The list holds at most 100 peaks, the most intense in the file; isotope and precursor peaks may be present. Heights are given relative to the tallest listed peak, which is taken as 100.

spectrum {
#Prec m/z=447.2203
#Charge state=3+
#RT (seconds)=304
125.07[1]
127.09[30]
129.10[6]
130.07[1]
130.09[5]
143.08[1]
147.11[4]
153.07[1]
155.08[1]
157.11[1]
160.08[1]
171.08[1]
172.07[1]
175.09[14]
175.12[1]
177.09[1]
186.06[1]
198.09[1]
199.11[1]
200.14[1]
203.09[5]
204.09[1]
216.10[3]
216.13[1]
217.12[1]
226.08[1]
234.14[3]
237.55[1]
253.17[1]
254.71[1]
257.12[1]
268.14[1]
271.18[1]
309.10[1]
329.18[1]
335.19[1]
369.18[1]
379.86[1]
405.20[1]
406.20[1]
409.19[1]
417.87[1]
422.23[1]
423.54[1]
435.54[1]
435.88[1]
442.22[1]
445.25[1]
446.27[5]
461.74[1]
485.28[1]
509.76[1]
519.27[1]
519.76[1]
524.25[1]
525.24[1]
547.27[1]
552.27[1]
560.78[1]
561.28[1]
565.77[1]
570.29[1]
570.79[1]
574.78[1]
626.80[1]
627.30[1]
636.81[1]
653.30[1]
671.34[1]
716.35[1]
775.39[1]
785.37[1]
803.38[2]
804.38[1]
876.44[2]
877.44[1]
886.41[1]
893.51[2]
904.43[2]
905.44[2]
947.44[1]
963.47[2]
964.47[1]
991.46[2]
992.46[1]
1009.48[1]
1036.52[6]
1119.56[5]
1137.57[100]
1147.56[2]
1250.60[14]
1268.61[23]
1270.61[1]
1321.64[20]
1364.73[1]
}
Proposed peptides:
1) AMTNLRQCSTSK [almost certain]
Formula: C52H94N18O19S2
Calculated mass: 1338.6384 Da
Error: +0.5 ppm
Share of listed intensity explained: 67%
Bond coverage: 11 of 11
Protein match: Serotransferrin (TF, Q29443)
Ions assigned: y1-H2O 129.10, y1-NH3 130.09, y1 147.11, a2 175.09, internal-TN-H2O 198.09, b2 203.09, b2 isotope 204.09, internal-TN 216.10, y2-H2O 216.13, y2-NH3 217.12, y2 234.14, internal-TNL 329.18, y3 335.19, y10+++ 379.86, y7++ 405.20, y4 422.23, y11+++ 423.54, y8++ 461.74, internal-TNLR 485.28, y9-H2O++ 509.76, y5 525.24, y6 653.30, y8-NH3 905.44, y9 1036.52, y10-H2O 1119.56, y10 1137.57, y11-H2O 1250.60, y11 1268.61

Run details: Sample details: strain: Vero; material: cell culture supernatant; extract: SP3 bead-based trypsin digest. Digestion: trypsin. Measured on Q Exactive.